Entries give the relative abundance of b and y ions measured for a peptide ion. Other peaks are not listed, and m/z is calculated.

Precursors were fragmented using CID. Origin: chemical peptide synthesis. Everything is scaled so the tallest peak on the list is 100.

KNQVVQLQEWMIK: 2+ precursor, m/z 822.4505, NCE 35
243.145	7	b2
260.197	6	y2
371.204	3	b3
391.237	16	y3
470.272	12	b4
534.296	4	b9++
569.341	26	b5
577.317	44	y4
627.336	12	b10++
637.352	4	y10++
692.856	9	b11++
697.399	11	b6
701.382	29	y11++
706.359	26	y5
749.398	17	b12++
758.403	43	y12++
810.483	17	b7
834.418	25	y6
938.542	18	b8
947.502	45	y7
1067.584	36	b9
1075.560	70	y8
1174.629	100	y9
1253.664	21	b10
1273.697	31	y10
1384.704	31	b11
1401.756	19	y11
1497.788	22	b12
1515.799	35	y12

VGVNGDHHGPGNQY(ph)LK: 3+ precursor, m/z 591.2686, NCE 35
256.166	4	b3
260.197	1	y2
370.208	4	b4
373.168	1	y5++
408.691	4	b8++
437.202	3	b9++
450.205	11	y7++
478.716	21	y8++
485.728	3	b10++
503.227	4	y3
514.239	3	b11++
542.257	10	b6
547.245	12	y9++
571.260	9	b12++
615.774	31	y10++
631.285	1	y4
635.290	3	b13++
673.288	7	y11++
679.316	3	b7
701.799	38	y12++
745.328	2	y5
756.804	4	b14++
758.820	100	y13++
802.349	4	y6
808.354	33	y14++
813.346	18	b15++
816.375	6	b8
836.865	64	y15++
873.396	3	b9
899.402	7	y7
956.424	8	y8
1093.483	2	y9

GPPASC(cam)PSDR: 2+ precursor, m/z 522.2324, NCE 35
155.081	6	b2
175.119	6	y1
252.134	5	b3
323.171	13	b4
377.178	2	y3
396.669	1	y7++
410.203	15	b5
445.195	52	y8++
474.231	45	y4
493.722	15	y9++
570.234	49	b6
634.261	25	y5
667.287	2	b7
721.293	35	y6
754.319	1	b8
792.331	21	y7
869.346	4	b9
889.383	100	y8

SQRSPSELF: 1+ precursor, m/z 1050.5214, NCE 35
372.199	17	b3
459.231	19	b4
556.284	3	b5
592.298	13	y5
643.316	7	b6
679.330	7	y6
772.358	100	b7
835.431	16	y7
885.442	44	b8
963.489	3	y8

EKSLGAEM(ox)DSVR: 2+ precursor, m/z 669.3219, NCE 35
258.145	17	b2
345.177	9	b3
361.219	35	y3
412.184	4	y7++
440.695	17	y8++
458.261	9	b4
476.246	9	y4
497.237	4	y9++
540.753	4	y10++
604.801	26	y11++
623.282	22	y5
752.324	30	y6
823.361	26	y7
880.383	100	y8
977.424	22	b9
993.467	35	y9
1080.499	87	y10

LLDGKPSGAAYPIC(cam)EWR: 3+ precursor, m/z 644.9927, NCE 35
227.175	5	b2
325.639	1	y4++
342.202	2	b3
361.198	5	y2
382.181	1	y5++
384.716	3	b8++
399.224	2	b4
420.235	1	b9++
430.708	66	y6++
455.753	12	b10++
490.241	4	y3
512.239	31	y7++
527.319	13	b5
537.285	26	b11++
547.758	15	y8++
583.277	3	y9++
585.811	7	b12++
624.372	5	b6
650.271	8	y4
655.303	1	y11++
703.830	3	y12++
711.404	2	b7
722.369	3	b14++
763.356	9	y5
767.877	1	y13++
768.425	3	b8
786.890	5	b15++
796.388	6	y14++
839.462	6	b9
853.901	77	y15++
860.408	100	y6
879.930	3	b16++
910.499	38	b10
1023.472	7	y7
1073.563	33	b11
1094.509	1	y8

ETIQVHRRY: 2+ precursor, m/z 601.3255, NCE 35
316.175	5	y4++
338.182	13	y2
486.280	5	y7++
494.283	11	y3
510.789	100	b8++
536.804	92	y8++
571.309	18	b5
708.367	5	b6
730.411	3	y5
864.469	8	b7

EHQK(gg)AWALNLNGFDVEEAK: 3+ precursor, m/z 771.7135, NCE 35
218.150	1	y2
267.109	5	b2
288.155	1	y5++
319.156	2	b4++
345.669	2	y6++
347.193	5	y3
354.675	2	b5++
395.167	6	b3
419.203	3	y7++
447.714	4	y8++
476.235	16	y4
483.233	5	b7++
504.735	5	y9++
539.775	23	b8++
561.277	7	y10++
575.304	16	y5
596.797	28	b9++
618.299	8	y11++
637.305	6	b4
653.339	71	b10++
674.841	9	y12++
690.330	38	y6
708.342	14	b5
710.359	36	y13++
738.871	16	b12++
803.399	16	y14++
812.405	14	b13++
837.399	24	y7
838.918	12	y15++
869.918	7	b14++
894.422	72	y8
919.453	13	b15++
959.987	11	y16++
965.459	12	b7
983.974	5	b16++
1008.463	100	y9
1024.016	13	y17++
1048.495	18	b17++
1078.543	10	b8
1084.014	11	b18++
1092.545	2	y18++
1121.547	25	y10
1192.586	2	b9
1235.590	20	y11
1305.670	2	b10
1348.674	4	y12
1419.713	2	y13